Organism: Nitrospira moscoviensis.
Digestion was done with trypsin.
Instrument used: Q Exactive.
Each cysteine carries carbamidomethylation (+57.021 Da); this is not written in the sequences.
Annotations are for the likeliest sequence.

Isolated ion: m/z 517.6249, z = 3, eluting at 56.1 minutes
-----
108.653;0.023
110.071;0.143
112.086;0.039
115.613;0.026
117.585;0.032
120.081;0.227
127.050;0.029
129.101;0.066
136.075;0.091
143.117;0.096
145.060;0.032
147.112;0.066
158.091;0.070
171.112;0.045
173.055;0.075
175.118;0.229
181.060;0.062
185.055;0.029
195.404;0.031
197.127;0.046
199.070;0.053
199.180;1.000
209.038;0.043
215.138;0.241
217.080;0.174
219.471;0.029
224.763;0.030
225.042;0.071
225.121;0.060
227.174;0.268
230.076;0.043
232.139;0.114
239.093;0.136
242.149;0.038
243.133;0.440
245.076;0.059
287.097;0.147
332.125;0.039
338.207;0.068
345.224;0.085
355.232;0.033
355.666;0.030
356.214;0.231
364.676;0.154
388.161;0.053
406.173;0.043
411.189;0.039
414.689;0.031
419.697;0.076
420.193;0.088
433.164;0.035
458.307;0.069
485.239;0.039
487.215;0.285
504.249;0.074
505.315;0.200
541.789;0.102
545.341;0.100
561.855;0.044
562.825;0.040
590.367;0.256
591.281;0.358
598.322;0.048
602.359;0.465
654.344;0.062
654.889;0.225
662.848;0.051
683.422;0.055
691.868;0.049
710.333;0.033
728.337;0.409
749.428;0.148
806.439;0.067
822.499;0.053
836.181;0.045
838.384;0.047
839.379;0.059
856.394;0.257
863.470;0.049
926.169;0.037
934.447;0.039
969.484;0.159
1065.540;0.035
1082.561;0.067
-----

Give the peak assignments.
199.180 = a2; 243.133 = internal IE; 728.337 = y6; 591.281 = y5; 487.215 = y4-NH3; 227.174 = b2; 856.394 = y7; 215.138 = internal IE-CO; 356.214 = b3; 175.118 = y1; 969.484 = y8; 364.676 = y6^2; 110.071 = imm(H); 541.789 = y9^2; 420.193 = y7-NH3^2; 419.697 = y7-H2O^2; 504.249 = y4; 158.091 = y1-NH3; 338.207 = b3-H2O; 1082.561 = y9; 654.344 = y11-NH3^2; 225.121 = internal IE-H2O; 839.379 = y7-NH3; 662.848 = y11^2; 598.322 = y10^2; 838.384 = y7-H2O; 485.239 = y8^2; 112.086 = imm(R-NH3); 242.149 = internal LQ; 1065.540 = y9-NH3; 355.232 = internal LLQ; 710.333 = y6-H2O; 355.666 = y6-H2O^2

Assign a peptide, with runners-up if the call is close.
LIELLLQHSSQNR [99%]

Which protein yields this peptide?
Putative Helicase (N-terminal) (NITMOv2_2416, A0A0K2GCZ4), residues 37 to 49.

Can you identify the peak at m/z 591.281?
m/z 591.281, ion y5, the last 5 residues (SSQNR), charge 1+.